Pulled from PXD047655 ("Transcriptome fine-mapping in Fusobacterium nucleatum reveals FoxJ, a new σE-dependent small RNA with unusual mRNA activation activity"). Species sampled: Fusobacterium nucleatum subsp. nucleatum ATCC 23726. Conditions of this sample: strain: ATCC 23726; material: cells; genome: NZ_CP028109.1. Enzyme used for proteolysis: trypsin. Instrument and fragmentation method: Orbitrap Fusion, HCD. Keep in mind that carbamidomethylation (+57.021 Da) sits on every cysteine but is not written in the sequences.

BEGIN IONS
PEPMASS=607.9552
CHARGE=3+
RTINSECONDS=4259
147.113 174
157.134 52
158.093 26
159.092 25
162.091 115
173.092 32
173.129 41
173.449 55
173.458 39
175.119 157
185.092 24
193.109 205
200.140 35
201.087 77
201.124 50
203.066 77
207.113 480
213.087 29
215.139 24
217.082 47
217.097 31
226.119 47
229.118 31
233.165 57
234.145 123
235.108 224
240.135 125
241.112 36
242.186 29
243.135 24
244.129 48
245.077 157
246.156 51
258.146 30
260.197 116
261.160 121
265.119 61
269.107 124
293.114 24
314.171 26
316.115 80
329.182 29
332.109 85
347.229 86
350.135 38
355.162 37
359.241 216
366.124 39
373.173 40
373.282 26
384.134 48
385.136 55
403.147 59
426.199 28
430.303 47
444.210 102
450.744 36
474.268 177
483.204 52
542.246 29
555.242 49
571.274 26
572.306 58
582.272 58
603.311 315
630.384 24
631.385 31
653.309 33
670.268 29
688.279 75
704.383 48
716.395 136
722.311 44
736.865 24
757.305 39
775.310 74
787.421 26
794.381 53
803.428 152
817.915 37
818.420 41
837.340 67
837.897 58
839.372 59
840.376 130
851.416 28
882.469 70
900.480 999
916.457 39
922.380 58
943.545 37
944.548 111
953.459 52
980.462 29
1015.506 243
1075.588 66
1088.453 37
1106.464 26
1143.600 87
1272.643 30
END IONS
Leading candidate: FSDEAEKDPSLEDLAR
ID confidence: 0.99
Chemical formula: C77H120N20O31 | Monoisotopic mass: 1820.8428 Da | Intensity explained: 62% | Protein's organism: Fusobacterium nucleatum
Peak annotations: 175.119 (y1), 246.156 (y2), 359.241 (y3), 474.268 (y4), 603.311 (y5), 716.395 (y6), 803.428 (y7), 900.480 (y8), 450.744 (y8(2+)), 1015.506 (y9), 1143.600 (y10), 572.306 (y10(2+)), 1272.643 (y11), 736.865 (y13(2+)), 794.381 (y14(2+)), 837.897 (y15(2+)), 235.108 (b2), 350.135 (b3), 922.380 (b8), 1106.464 (b10), 158.093 (y1-NH3), 882.469 (y8-H2O), 217.097 (b2-H2O), 1088.453 (b10-H2O), 207.113 (a2), 173.092 (EA-CO internal), 173.129 (SL-CO internal), 185.092 (PS internal), 201.087 (EA internal), 201.124 (SL internal), 203.066 (SD internal), 213.087 (DP internal), 215.139 (LE-CO internal), 217.082 (DE-CO internal), 229.118 (DL internal), 240.135 (EK-H2O internal), 243.135 (LE internal), 244.129 (KD internal), 245.077 (DE internal), 258.146 (EK internal), 316.115 (DEA internal), 329.182 (AEK internal), 332.109 (SDE internal), 355.162 (EKD-H2O internal), 373.173 (EKD internal), 403.147 (SDEA internal), 444.210 (AEKD internal), 542.246 (PSLED internal)